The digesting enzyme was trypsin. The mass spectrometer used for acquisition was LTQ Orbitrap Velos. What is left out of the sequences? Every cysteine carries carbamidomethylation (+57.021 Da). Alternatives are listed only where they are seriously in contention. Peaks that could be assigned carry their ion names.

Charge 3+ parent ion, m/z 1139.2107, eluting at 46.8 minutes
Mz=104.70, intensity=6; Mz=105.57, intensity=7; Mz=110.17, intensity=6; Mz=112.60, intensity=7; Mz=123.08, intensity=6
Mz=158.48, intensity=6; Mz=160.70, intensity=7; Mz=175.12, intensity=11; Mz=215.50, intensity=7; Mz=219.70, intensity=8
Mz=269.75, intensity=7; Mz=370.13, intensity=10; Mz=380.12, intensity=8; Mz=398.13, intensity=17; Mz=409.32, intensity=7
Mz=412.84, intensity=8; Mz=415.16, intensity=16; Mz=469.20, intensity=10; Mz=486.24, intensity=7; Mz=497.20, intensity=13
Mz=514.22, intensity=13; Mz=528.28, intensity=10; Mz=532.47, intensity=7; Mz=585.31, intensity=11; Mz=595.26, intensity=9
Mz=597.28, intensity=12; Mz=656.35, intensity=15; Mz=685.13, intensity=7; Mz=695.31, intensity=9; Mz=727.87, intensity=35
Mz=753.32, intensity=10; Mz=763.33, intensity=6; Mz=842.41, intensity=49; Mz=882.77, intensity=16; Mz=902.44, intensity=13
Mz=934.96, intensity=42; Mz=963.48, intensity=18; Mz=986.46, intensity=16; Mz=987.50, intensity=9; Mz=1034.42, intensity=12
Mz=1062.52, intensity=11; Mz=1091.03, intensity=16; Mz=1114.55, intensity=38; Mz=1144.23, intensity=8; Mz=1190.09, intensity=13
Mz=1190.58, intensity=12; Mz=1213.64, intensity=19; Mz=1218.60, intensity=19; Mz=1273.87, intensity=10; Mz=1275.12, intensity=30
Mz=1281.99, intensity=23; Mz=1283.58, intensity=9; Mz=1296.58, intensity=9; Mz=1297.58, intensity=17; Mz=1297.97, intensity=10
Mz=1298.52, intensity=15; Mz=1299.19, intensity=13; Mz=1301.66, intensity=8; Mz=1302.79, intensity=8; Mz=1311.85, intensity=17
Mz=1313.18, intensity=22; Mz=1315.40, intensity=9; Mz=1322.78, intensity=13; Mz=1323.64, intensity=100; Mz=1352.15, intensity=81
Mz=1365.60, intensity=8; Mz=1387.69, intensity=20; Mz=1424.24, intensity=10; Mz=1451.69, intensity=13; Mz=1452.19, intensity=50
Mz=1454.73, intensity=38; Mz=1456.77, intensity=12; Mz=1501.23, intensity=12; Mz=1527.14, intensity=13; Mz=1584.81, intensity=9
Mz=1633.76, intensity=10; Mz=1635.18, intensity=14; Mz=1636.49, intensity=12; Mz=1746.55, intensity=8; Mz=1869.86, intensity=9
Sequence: no peptide assigned
Measured neutral mass: 3414.610 Da